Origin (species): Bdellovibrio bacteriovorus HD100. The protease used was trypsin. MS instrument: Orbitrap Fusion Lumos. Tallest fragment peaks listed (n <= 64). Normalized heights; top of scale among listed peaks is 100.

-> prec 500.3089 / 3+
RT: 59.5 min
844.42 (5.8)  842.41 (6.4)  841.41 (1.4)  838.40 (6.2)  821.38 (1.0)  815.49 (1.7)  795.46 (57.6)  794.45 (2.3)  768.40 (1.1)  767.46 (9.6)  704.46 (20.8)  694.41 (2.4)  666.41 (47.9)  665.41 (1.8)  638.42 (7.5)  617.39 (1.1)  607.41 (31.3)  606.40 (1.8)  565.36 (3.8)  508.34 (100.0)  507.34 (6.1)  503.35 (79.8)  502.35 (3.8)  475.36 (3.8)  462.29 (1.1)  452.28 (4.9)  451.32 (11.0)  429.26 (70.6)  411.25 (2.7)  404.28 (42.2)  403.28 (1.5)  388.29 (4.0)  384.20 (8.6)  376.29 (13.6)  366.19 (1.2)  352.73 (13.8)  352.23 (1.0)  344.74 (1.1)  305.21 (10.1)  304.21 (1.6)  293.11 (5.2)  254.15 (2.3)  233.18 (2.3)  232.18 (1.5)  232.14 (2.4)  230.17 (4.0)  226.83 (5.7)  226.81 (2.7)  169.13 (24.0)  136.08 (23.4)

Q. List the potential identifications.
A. [TMTpro]-VVYEPVGK[TMTpro], 99%

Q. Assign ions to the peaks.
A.
136.08 Y immonium
254.15 internal-PVG
293.11 internal-YE
304.21 y3++
305.21 intact tag
352.73 y4++
376.29 a1+
404.28 b1+
451.32 y1+
475.36 a2+
503.35 b2+
508.34 y2+
607.41 y3+
638.42 a3+
666.41 b3+
704.46 y4+
767.46 a4+
795.46 b4+
815.49 y5-H2O+

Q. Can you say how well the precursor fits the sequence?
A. The theoretical m/z is 500.3090, which gives an error of -0.2 ppm.

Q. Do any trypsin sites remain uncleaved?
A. There are none.